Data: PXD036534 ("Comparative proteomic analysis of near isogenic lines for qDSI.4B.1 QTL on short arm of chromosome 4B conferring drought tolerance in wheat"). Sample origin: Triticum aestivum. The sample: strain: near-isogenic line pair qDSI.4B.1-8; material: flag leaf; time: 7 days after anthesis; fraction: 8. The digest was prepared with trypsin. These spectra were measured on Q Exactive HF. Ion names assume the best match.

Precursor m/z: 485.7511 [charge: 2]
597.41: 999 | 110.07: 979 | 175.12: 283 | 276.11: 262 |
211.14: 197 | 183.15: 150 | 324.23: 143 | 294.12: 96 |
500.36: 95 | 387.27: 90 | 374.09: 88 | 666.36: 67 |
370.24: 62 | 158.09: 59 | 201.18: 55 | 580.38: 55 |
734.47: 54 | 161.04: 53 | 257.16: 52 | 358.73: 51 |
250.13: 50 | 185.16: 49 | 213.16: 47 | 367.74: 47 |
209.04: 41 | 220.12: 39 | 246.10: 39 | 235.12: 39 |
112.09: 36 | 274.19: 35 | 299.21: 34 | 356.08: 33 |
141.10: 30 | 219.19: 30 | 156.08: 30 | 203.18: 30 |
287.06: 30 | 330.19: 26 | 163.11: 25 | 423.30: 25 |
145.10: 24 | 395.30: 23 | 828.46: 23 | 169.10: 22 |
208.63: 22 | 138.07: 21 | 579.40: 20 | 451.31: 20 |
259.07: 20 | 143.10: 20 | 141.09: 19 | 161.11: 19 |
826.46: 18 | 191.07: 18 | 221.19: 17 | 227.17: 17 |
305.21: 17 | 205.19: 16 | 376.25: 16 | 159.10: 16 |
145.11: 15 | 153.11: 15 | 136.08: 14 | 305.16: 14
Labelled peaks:
mz,ion
175.12,y1
274.19,y2
387.27,y3
500.36,y4
597.41,y5
299.21,y5++
734.47,y6
367.74,y6++
374.09,b3
158.09,y1-NH3
257.16,y2-NH3
370.24,y3-NH3
580.38,y5-NH3
356.08,b3-H2O
209.04,a2
183.15,int. PI-CO
185.16,int. LV-CO
211.14,int. PI
213.16,int. LV
227.17,int. IL
235.12,int. HP
259.07,int. C(mmts)H-CO
287.06,int. C(mmts)H
324.23,int. PIL
423.30,int. PILV
110.07,imm H
112.09,imm R-NH3
Suggested sequence: SC(mmts)HPILVR
Match confidence: 99%
Error: -1.2 ppm; Bonds covered: 6 of 7; Neutral mass: 969.488 Da